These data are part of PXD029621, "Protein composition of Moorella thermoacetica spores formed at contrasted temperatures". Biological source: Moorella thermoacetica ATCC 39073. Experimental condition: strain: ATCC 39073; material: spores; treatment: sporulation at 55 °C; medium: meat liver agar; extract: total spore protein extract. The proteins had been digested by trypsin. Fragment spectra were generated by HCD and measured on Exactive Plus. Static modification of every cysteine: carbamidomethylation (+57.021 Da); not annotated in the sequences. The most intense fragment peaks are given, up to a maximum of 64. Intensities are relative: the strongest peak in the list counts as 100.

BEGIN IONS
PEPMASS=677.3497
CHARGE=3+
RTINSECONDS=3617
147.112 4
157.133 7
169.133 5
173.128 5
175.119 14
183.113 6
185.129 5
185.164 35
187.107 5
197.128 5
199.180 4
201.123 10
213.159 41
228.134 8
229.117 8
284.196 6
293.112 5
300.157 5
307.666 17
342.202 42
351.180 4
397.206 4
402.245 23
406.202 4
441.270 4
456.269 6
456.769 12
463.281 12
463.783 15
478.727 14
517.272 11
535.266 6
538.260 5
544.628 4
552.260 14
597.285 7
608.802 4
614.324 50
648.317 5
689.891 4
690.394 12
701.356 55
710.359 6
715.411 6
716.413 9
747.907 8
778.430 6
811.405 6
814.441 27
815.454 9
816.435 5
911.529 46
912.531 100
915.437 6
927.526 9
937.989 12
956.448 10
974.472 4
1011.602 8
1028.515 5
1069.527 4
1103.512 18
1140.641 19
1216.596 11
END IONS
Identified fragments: 701.356 is y_6 | 614.324 is y_5 | 814.441 is y_7 | 402.245 is y_3 | 1103.512 is b_9 | 307.666 is y_5 2+ | 175.119 is y_1 | 552.260 is b_9 2+ | 517.272 is y_4 | 1216.596 is b_10 | 927.526 is y_8 | 811.405 is b_7 | 710.359 is b_6 | 351.180 is y_6 2+ | 608.802 is b_10 2+ | 974.472 is b_8 | 397.206 is b_7-H2O 2+
Match: FPQSHLTYELLSPDLNR [99%]
Modified residues: none
Elemental formula: C92H140N24O28
Calculated monoisotopic mass: 2029.0269 Da
Precursor error: +0.2 ppm
Explained intensity: 33%
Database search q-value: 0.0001